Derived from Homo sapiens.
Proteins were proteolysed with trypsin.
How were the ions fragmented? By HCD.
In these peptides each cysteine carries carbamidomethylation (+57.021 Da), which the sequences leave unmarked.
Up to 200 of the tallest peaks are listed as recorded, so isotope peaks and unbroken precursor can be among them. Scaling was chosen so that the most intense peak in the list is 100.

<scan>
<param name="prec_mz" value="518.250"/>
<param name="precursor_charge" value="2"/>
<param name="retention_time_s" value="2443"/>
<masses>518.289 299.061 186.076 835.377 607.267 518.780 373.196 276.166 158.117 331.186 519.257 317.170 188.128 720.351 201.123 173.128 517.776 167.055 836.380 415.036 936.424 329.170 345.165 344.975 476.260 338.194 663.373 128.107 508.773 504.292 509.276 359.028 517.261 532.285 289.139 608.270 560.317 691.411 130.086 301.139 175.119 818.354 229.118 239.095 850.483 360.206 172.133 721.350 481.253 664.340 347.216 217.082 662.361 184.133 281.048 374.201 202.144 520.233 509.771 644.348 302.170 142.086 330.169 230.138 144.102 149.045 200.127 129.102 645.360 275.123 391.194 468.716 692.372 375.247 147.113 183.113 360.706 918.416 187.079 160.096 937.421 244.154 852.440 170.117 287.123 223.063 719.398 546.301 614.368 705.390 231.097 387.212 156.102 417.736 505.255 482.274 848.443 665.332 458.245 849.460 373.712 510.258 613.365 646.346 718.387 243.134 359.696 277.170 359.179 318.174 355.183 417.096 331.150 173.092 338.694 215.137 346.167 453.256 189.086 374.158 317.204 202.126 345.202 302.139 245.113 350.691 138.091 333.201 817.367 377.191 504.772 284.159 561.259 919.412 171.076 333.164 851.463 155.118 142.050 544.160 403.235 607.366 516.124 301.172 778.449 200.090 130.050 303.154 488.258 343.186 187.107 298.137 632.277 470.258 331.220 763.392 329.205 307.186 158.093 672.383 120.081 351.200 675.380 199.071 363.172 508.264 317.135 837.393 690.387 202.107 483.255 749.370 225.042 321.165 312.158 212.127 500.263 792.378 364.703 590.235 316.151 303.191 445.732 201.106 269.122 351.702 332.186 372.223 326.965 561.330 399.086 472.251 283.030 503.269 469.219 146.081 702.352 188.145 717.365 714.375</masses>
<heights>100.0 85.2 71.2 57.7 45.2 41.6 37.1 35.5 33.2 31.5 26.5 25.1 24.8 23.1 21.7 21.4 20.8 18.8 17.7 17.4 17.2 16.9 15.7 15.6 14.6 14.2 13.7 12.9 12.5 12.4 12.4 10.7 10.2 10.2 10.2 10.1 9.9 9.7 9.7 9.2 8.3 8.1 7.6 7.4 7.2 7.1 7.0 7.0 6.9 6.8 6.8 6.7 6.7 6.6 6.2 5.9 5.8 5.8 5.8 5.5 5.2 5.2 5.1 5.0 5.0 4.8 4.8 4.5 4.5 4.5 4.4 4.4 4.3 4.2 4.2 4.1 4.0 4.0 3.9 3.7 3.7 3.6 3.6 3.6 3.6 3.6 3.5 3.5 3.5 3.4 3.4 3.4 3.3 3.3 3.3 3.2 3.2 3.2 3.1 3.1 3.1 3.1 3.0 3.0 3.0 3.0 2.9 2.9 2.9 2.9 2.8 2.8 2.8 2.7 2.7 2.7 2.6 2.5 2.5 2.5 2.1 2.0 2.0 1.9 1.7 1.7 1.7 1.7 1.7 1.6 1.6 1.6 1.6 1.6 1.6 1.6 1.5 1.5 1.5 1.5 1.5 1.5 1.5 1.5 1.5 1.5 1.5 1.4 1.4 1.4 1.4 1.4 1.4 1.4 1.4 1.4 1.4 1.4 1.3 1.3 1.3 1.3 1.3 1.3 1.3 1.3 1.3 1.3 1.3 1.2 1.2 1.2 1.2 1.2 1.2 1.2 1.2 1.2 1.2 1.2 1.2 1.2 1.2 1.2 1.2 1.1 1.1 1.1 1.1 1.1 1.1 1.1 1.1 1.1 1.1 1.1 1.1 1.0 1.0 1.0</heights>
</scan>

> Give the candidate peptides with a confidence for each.
VTN(deam)LSEDTR [99%]

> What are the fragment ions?
835.377 is y7; 607.267 is y5; 276.166 is y2; 720.351 is y6; 201.123 is b2; 173.128 is a2; 836.380 is y7 M+1; 936.424 is y8; 608.270 is y5 M+1; 175.119 is y1; 818.354 is y7-NH3; 721.350 is y6 M+1; 520.233 is y4; 391.194 is y3; 468.716 is y8(2+); 183.113 is b2-H2O; 918.416 is y8-H2O; 937.421 is y8 M+1; 277.170 is y2 M+1; 202.126 is b2 M+1; 817.367 is y7-H2O; 919.412 is y8-H2O M+1; 298.137 is b3-H2O; 158.093 is y1-NH3; 590.235 is y5-NH3; 316.151 is b3; 469.219 is y8(2+) M+1

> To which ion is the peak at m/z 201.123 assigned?
The peak at m/z 201.123 is b2: the first 2 residues (VT), charge 1+.

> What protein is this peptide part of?
Eukaryotic translation initiation factor 3 subunit G (EIF3G, O75821), residues 243 to 251.

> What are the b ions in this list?
b2 and b3.